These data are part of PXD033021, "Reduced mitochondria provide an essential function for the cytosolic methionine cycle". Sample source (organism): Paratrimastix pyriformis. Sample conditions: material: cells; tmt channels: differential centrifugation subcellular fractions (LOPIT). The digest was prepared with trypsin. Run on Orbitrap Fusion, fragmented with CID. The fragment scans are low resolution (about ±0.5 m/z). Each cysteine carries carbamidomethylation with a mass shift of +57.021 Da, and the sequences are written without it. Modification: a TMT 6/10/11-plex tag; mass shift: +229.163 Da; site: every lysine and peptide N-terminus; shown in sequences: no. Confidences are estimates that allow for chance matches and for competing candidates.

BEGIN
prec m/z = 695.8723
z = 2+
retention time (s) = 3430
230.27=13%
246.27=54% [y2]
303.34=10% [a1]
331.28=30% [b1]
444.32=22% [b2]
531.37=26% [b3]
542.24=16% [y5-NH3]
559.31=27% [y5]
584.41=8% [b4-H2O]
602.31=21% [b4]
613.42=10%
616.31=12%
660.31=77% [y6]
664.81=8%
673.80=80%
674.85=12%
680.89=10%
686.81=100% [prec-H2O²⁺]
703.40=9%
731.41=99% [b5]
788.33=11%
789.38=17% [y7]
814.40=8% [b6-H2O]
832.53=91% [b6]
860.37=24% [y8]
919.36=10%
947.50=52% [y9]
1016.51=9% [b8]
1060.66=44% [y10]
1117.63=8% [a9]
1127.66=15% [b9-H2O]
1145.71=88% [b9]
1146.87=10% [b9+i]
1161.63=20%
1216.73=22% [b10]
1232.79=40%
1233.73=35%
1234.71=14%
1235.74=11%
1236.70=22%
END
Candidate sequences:
- TLSAETPSEAR (confidence 0.99)
Elemental formula: C55[13C]4H100N15[15N]O22 | Calculated monoisotopic mass: 1389.7303 Da | Precursor error: -0.2 ppm | Explained intensity: 74% | Backbone bonds with an ion: 9 of 10 | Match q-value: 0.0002 | Protein's organism: Paratrimastix pyriformis | Order taken from the database: P7-S8